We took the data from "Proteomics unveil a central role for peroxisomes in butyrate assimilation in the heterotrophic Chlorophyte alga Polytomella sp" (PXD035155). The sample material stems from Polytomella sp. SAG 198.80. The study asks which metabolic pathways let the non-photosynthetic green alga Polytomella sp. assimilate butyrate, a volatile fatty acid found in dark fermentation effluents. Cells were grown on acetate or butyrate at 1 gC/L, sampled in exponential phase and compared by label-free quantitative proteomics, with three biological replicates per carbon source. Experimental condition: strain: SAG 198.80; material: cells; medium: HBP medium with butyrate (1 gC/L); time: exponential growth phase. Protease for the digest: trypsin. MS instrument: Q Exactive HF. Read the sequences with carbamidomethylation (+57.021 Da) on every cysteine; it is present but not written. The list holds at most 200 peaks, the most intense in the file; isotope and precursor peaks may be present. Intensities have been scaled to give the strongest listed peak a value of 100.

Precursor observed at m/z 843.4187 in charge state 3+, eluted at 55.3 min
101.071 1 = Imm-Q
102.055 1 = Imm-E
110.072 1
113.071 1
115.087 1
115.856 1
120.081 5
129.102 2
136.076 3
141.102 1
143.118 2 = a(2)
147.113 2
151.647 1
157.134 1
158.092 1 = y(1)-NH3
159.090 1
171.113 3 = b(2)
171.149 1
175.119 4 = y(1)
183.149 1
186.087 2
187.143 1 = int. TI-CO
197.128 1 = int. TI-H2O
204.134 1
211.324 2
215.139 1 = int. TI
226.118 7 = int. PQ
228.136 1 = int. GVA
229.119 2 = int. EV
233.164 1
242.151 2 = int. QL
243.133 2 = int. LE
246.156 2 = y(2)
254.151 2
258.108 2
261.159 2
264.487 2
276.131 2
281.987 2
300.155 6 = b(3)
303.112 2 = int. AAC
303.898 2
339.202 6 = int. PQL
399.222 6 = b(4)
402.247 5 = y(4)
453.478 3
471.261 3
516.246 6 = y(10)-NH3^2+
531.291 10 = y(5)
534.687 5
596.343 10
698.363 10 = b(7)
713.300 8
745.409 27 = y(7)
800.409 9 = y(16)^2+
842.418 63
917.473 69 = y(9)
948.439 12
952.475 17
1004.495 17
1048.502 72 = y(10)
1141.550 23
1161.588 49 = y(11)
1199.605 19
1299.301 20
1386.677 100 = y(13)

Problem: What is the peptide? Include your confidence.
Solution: GLEVVEAACAAAPQLMGDTIEGVAR (very strong)

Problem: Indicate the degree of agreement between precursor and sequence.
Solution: The computed m/z is 843.4210; the error is therefore -2.7 ppm.

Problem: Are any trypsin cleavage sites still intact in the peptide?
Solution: No, none.

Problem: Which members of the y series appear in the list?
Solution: y1, y2, y4, y5, y7, y9, y10, y11, y13 and y16.